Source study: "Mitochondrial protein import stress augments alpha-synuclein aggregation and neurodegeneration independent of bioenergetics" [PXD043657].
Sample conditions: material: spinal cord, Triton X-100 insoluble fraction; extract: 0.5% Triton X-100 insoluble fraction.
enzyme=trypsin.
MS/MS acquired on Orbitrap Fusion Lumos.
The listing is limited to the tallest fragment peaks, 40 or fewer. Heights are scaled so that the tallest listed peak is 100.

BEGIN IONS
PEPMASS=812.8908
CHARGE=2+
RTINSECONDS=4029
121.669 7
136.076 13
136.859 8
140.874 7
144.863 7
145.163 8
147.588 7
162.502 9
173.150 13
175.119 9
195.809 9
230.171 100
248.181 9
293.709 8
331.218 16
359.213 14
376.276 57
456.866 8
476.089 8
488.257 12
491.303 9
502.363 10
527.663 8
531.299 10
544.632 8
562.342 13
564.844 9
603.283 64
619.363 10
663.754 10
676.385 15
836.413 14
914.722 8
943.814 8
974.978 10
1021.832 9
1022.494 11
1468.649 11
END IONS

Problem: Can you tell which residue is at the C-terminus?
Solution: K, that is, lysine.

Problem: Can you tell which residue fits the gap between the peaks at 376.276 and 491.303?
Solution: The spacing of 115.027 matches aspartate (D), whose residue mass is 115.027.

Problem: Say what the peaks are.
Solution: {"y1": 376.276, "y2": 491.303, "y3": 562.342, "y4": 619.363, "y5": 676.385, "y6": 836.413, "y7": 1022.494, "b1": 359.213, "b2": 488.257, "b3": 603.283, "a1": 331.218, "tag ion": 230.171}

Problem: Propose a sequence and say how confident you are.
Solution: [TMT6plex]-EEDWC[Carbamidomethyl]GGADK[TMT6plex] [near certain]

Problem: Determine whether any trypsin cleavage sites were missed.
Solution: None present.

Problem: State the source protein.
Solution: Triple functional domain protein (Trio, Q0KL02), residues 1037 to 1046.

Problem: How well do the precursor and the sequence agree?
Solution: The theoretical value, m/z 812.8875, yields a relative error of +4.0 ppm.